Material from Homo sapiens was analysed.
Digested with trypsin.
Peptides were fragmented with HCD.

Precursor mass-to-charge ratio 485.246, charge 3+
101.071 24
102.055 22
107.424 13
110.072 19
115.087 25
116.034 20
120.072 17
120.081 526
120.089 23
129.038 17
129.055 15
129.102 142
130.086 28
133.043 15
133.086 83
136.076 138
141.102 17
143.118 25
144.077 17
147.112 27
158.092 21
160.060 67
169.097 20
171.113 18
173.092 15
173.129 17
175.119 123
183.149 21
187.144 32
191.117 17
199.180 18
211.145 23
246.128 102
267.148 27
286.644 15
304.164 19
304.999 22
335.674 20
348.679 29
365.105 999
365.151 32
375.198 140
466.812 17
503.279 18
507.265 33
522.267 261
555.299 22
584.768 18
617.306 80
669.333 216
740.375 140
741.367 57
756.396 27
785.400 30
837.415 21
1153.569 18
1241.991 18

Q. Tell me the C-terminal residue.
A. R, that is, arginine.

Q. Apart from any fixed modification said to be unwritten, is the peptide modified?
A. Yes. Present: carbamidomethylation on C1.

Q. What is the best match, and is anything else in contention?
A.
1. C[Carbamidomethyl]LKNTPAFFAER 99%

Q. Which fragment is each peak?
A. 175.119 y1 | 304.164 y2 | 375.198 y3 | 522.267 y4 | 669.333 y5 | 740.375 y6 | 837.415 y7 | 617.306 b5 | 785.400 b7 | 158.092 y1-NH3 | 348.679 b6-H2O++ | 133.043 a1 | 246.128 a2 | 141.102 int. PA-CO | 169.097 int. PA | 102.055 imm(E) | 120.081 imm(F)

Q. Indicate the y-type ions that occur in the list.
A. y1, y2, y3, y4, y5, y6 and y7.